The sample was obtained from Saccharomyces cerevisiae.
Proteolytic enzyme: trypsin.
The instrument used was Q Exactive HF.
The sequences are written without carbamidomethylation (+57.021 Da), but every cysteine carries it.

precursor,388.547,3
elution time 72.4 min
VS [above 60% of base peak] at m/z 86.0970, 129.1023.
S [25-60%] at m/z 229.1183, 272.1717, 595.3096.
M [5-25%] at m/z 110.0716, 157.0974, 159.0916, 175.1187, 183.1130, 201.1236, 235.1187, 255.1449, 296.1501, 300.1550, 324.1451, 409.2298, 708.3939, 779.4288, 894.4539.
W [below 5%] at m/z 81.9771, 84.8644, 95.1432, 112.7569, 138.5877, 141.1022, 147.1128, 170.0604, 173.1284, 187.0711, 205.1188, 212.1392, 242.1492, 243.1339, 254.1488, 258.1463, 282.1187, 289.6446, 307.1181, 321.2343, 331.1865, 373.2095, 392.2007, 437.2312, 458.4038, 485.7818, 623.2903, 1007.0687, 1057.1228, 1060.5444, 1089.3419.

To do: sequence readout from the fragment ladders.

For the precursor at m/z 388.547 in charge state 3+, the neutral mass is 1162.619 Da.

Reading from the C-terminal end, the y series starts at water plus a proton (19.018):
y1 175.1187: +156.1009 = R
y2 272.1717: +97.0530 = P
y3 409.2298: +137.0581 = H
y4 595.3096: +186.0798 = W
y5 708.3939: +113.0843 = L/I
y6 779.4288: +71.0349 = A
y7 894.4539: +115.0251 = D
Subtracting the last y ion from MH+: 269.17 = a gap (could be L/I + R, in either order)

Sequence with mass gaps: [gap 269.17]DALWHPR. L = Leu or Ile.

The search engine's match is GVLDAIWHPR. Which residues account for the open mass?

269.17 = GVL (calculated 269.174)
The peptide's calculated mass is 1162.625 Da.

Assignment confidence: very strong, 99%
Fragment annotation:
imm. L/I	86.0970
imm. H	110.0716
a2	129.1023
b2	157.0974
imm. W	159.0916
y1	175.1187
internal DA	187.0711
internal LD-CO	201.1236
y3++	205.1188
internal LD	229.1183
internal HP	235.1187
y2-NH3	255.1449
y2	272.1717
y4-NH3++	289.6446
internal WH-CO	296.1501
internal LDA	300.1550
internal WH	324.1451
y3-NH3	392.2007
y3	409.2298
internal IWH	437.2312
y4	595.3096
y5	708.3939
y6	779.4288
y7	894.4539